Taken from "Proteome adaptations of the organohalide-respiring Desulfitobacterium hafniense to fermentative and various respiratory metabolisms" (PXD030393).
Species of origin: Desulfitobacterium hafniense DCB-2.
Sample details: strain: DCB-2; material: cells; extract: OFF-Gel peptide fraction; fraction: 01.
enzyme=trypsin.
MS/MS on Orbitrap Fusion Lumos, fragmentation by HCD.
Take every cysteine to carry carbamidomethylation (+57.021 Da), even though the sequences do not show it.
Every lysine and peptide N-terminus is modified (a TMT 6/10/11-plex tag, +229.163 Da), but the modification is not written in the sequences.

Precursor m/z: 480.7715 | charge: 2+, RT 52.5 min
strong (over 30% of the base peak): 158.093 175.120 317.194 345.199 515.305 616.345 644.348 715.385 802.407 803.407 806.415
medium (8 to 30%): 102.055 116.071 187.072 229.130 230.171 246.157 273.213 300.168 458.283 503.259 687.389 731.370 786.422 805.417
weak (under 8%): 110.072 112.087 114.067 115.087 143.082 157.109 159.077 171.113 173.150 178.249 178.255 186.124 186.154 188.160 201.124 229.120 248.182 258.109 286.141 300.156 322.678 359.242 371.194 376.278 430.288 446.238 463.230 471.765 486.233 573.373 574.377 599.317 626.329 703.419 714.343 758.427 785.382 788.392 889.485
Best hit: DLGEAAR [99%]
Mods: only the fixed ones
Calculated mass: 959.5239 Da
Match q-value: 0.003
Measured neutral mass: 959.528 Da
Termini: one end was not made by the enzyme
Labelled peaks: 175.120 = y1, 246.157 = y2, 317.194 = y3, 446.238 = y4, 503.259 = y5, 616.345 = y6, 345.199 = b1, 458.283 = b2, 515.305 = b3, 644.348 = b4, 715.385 = b5, 786.422 = b6, 157.109 = y1-H2O, 158.093 = y1-NH3, 229.130 = y2-NH3, 300.168 = y3-NH3, 486.233 = y5-NH3, 599.317 = y6-NH3, 430.288 = a2, 687.389 = a5, 758.427 = a6, 471.765 = precursor-H2O^2, 115.087 = int. AA-CO, 143.082 = int. AA, 159.077 = int. GE-CO, 171.113 = int. LG, 187.072 = int. GE, 258.109 = int. GEA, 300.156 = int. LGE, 371.194 = int. LGEA, 102.055 = immonium E, 112.087 = immonium R-NH3, 230.171 = cleaved tag